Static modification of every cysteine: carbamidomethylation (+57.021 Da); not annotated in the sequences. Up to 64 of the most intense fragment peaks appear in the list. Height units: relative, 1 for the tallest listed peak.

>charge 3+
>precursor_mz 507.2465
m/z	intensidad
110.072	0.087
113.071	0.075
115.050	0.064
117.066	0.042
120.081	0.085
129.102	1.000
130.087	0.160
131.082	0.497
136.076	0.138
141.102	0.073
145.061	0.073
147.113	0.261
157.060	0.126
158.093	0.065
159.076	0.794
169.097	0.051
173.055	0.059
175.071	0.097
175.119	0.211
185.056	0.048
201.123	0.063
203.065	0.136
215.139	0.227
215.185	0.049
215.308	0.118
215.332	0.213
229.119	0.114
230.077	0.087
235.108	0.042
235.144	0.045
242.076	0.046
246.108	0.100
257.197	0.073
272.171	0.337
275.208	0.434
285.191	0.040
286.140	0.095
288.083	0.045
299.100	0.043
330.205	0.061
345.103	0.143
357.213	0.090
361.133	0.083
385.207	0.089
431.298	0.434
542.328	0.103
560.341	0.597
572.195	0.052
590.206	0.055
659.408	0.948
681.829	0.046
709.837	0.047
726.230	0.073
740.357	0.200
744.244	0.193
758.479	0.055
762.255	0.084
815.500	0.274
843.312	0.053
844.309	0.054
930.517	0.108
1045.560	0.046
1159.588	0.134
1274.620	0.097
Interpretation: TGSDGGDDGVVEGVKK
Reliability: 99%
Theoretical neutral mass: 1518.7162 Da
Mass error: +1.0 ppm
Explained intensity: 77%
Bond coverage: 13 of 15
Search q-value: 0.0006
Protein: Uncharacterized protein (LOC100827723, I1IQE0)
Residues: 108-123
Protein's organism: Brachypodium distachyon
Neutral mass: 1518.718 Da
Labelled peaks: 115.050 (int GG), 117.066 (int GS-CO), 129.102 (y1-H2O), 130.087 (y1-NH3), 131.082 (a2), 145.061 (int GS), 147.113 (y1), 159.076 (b2), 173.055 (int DG), 175.071 (int SD-CO), 185.056 (int SD-H2O), 201.123 (int VE-CO), 203.065 (int SD), 229.119 (int VE), 230.077 (int DGG), 246.108 (b3), 257.197 (y2-H2O), 275.208 (y2), 285.191 (int GVK), 286.140 (int VEG), 288.083 (int GDD), 330.205 (y6++), 345.103 (int DGGD), 361.133 (b4), 385.207 (int GVVE), 431.298 (y4), 542.328 (y5-H2O), 560.341 (y5), 572.195 (b7-H2O), 590.206 (b7), 659.408 (y6), 709.837 (y15++), 744.244 (b9-H2O), 758.479 (y7), 762.255 (b9), 815.500 (y8), 843.312 (b10-H2O), 844.309 (b10-H2O iso1), 930.517 (y9), 1045.560 (y10), 1159.588 (y12), 1274.620 (y13)

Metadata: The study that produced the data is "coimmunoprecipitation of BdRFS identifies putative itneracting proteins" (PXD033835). The sample was taken from Brachypodium distachyon. Recorded for this sample: material: leaf; health: healthy; extract: co-immunoprecipitation eluate, in-gel trypsin digest. For digestion, trypsin was used. The mass spectrometer was Q Exactive HF. Charge deconvolution was applied to those fragments whose charge was readable.